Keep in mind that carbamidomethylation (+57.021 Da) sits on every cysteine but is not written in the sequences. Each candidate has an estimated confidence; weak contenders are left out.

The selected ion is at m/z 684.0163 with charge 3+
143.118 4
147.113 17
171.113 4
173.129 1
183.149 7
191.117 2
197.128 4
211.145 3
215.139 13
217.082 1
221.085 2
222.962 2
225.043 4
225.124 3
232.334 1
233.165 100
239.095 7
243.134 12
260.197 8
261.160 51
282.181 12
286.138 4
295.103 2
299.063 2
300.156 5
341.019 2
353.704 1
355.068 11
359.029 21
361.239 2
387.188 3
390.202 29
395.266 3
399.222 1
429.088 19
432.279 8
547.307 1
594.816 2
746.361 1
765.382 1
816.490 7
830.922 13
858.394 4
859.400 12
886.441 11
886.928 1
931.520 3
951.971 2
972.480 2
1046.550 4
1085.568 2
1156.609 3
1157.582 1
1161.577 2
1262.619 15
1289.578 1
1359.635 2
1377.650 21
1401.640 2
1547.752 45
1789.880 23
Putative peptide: FLELGLDTDDDLRDATIK - firm
Mods: none; Error: +0.2 ppm; Intensity explained: 75%; Source protein: Putative ferredoxin-dependent sulfite reductase (sir, A0A060HMR1); Protein positions: 463-480; Measured neutral mass: 2049.027 Da
Assignments:
143.118	internal LG-CO
147.113	y1
171.113	internal LG
197.128	internal TI-H2O
215.139	internal TI
217.082	internal DT
225.124	internal LE-H2O
233.165	a2
243.134	internal LE
260.197	y2
261.160	b2
286.138	internal GLD
300.156	internal ELG
387.188	internal GLDT
390.202	b3
399.222	internal LGLD
432.279	y4
547.307	y5
765.382	y14-H2O²⁺
816.490	y7
830.922	y15²⁺
886.441	y16-H2O²⁺
886.928	b16-H2O²⁺
931.520	y8
1046.550	y9
1161.577	y10
1262.619	y11
1359.635	y12-H2O
1377.650	y12
1547.752	y14
1789.880	y16

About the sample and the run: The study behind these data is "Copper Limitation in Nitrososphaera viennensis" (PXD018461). The sample comes from Nitrososphaera viennensis EN76. Sample conditions: strain: EN76; material: cells; treatment: copper limitation (TETA chelator); time: 13 days; extract: TRIzol protein extract. enzyme=trypsin. Mass spectrometer used: Q Exactive Plus. Note that fragments of known charge are reported as if singly charged.